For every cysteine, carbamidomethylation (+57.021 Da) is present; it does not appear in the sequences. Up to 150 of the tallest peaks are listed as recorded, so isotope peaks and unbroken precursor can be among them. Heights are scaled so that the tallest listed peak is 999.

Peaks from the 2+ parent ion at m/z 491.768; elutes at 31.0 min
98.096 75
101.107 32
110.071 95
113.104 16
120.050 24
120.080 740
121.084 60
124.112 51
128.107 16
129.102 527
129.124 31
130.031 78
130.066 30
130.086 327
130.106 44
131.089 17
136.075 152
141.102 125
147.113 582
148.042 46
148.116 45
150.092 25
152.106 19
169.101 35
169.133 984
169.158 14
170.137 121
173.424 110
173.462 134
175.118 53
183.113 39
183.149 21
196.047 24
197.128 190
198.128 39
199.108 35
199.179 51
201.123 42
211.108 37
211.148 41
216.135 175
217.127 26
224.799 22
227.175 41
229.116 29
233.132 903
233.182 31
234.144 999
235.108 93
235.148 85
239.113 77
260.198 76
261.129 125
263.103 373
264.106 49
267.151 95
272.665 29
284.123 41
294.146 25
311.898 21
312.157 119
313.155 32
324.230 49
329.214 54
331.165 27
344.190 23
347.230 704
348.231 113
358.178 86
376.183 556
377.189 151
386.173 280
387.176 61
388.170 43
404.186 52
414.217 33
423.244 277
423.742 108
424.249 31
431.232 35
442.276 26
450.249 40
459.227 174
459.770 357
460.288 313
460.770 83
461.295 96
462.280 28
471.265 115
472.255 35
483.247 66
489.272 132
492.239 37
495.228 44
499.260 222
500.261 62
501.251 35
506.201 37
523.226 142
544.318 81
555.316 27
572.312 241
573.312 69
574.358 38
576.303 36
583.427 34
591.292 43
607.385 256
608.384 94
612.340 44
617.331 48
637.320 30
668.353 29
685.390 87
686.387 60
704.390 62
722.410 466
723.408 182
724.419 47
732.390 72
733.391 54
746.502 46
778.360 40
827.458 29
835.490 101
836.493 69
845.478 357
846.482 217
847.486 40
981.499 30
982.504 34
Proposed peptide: M[+15.9949]LDFILSK (prob. 0.99)
Formula: C45H75N9O13S | Bond coverage: 7 of 7 | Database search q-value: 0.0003 | From protein: tRNA-specific 2-thiouridylase MnmA 1 (mnmA1, Q8R5X3) | Residues: 118-125 | Precursor neutral mass: 981.521 Da | Residues whose order the peaks leave open: none
Matched peaks:
Imm-K	101.107
a1	120.050
Imm-F	120.080
Imm-F isotope	121.084
y1-H2O	129.102
y1-NH3	130.086
y1-NH3 isotope	131.089
y1	147.113
y1 isotope	148.116
b2-CH4SO	197.128
y2-H2O	216.135
a2	233.132
y2	234.144
y2 isotope	235.148
b2	261.129
b3-CH4SO	312.157
y3-H2O	329.214
y3	347.230
y3 isotope	348.231
b4-CH4SO	459.227
precursor-CH4SO++	459.770
precursor-NH3++	483.247
int. LDFI	489.272
a4	495.228
b4	523.226
b5-CH4SO	572.312
b5-CH4SO isotope	573.312
y5	607.385
y5 isotope	608.384
b6-CH4SO	685.390
y6-H2O	704.390
y6	722.410
y6 isotope	723.408
y7	835.490
y7 isotope	836.493

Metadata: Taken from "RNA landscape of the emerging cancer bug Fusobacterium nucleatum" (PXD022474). The biological source of the sample is Fusobacterium nucleatum subsp. nucleatum ATCC 23726. Sample details: strain: ATCC 23726. The peptides result from digestion with trypsin. MS2 spectra: HCD, acquired on Orbitrap Fusion.